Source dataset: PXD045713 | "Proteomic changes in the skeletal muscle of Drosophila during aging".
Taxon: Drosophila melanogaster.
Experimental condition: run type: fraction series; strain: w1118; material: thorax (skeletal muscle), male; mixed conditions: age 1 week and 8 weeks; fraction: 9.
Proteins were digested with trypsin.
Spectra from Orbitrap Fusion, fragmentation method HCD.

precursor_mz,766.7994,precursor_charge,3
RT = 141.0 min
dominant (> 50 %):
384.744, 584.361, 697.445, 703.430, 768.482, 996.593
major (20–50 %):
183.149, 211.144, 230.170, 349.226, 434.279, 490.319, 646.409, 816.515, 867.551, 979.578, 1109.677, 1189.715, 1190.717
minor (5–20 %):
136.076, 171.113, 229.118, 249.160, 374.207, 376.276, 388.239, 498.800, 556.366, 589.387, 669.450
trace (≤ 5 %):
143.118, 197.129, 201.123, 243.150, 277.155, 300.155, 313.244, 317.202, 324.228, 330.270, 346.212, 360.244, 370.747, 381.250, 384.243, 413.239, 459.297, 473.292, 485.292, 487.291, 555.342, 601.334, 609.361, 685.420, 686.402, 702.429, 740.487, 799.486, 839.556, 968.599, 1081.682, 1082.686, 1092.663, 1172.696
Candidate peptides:
1. (tmt)-SAPVLAVELPIYLGGVNK(tmt), probability 99%
Elemental formula: C102[13C]8H182N22[15N]2O28
Share of listed intensity explained: 84%
Bonds covered: 17 of 17
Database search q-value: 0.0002
Residues whose order the peaks leave open: none
Marked peaks: 768.482 b6 | 703.430 y5 | 697.445 b5 | 584.361 b4 | 996.593 b8 | 490.319 y2 | 211.144 int LP | 646.409 y4 | 183.149 int LP-CO | 816.515 y6 | 230.170 tag ion | 1190.717 y9 isotope | 1189.715 y9 | 867.551 b7 | 979.578 y7 | 1109.677 b9 | 374.207 int PIY | 388.239 b2 | 376.276 y1 | 589.387 y3 | 229.118 int VE | 249.160 int IY-CO | 136.076 imm Y | 556.366 a4 | 669.450 a5 | 171.113 int AV | 473.292 y2-NH3 | 300.155 int AVE | 1092.663 y8 | 317.202 b1 | 968.599 a8 | 740.487 a6 | 143.118 int AV-CO | 487.291 int LPIY | 277.155 int IY | 686.402 y5-NH3 | 360.244 a2 | 485.292 b3 | 324.228 int LPI | 1082.686 a9 isotope | 839.556 a7 | 1081.682 a9 | 1172.696 y9-NH3 | 381.250 int APVL | 413.239 int LAVE | 197.129 int PV | 601.334 int PIYLGG | 609.361 int PVLAVE | 201.123 int VE-CO | 799.486 y6-NH3